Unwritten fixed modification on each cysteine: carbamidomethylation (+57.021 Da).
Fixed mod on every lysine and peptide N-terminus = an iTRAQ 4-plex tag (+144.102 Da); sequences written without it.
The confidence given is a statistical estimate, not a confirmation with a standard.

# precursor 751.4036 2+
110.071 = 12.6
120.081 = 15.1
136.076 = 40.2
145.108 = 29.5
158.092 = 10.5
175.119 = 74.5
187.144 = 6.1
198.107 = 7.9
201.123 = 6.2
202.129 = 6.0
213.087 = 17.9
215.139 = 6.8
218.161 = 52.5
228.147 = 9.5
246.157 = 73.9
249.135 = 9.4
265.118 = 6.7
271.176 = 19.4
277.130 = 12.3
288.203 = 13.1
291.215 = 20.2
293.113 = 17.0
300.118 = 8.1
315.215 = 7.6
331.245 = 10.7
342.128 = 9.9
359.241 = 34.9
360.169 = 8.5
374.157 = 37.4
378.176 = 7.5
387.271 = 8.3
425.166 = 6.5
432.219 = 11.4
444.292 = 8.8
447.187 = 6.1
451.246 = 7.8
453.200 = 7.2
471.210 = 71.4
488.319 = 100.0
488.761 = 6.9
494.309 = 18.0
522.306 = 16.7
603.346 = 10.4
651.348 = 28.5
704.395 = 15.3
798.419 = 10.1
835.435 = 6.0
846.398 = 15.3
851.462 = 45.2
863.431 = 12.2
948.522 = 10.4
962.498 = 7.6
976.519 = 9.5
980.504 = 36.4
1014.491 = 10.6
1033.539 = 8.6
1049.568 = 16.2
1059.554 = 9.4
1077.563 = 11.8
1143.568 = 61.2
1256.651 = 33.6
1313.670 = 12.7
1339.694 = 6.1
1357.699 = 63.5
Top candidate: TIYEFTDTVIR
Assignment confidence: 99%
Alternatives: -
Mods: only the fixed ones; Molecular formula: C66[13C]3H108N15[15N]O21; Calculated monoisotopic mass: 1500.7946 Da; Precursor mass error: -1.3 ppm; Intensity explained: 62%; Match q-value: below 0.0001; From protein: [Pyruvate dehydrogenase (acetyl-transferring)] kinase isozyme 1, mitochondrial (Pdk1, Q8BFP9); Location: 134-144; Precursor neutral mass: 1500.793 Da; Residues the ladder does not order: none
Labelled peaks:
120.081: immonium F
136.076: immonium Y
145.108: intact tag
158.092: y1-NH3
175.119: y1
201.123: internal TV
218.161: a1
246.157: b1
265.118: internal YE-CO
271.176: y2-NH3
288.203: y2
293.113: internal YE
331.245: a2
359.241: b2
387.271: y3
488.319: y4
494.309: a3
522.306: b3
603.346: y5
651.348: b4
704.395: y6
798.419: b5
851.462: y7
962.498: y8-H2O
980.504: y8
1014.491: b7
1143.568: y9
1256.651: y10

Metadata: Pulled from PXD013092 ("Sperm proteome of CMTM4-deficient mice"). Taxonomy: Mus musculus. Recorded for this sample: material: sperm; itraq mix: Cmtm4 knockout and wild type. Cleavage enzyme: trypsin. The mass spectrometer was Q Exactive.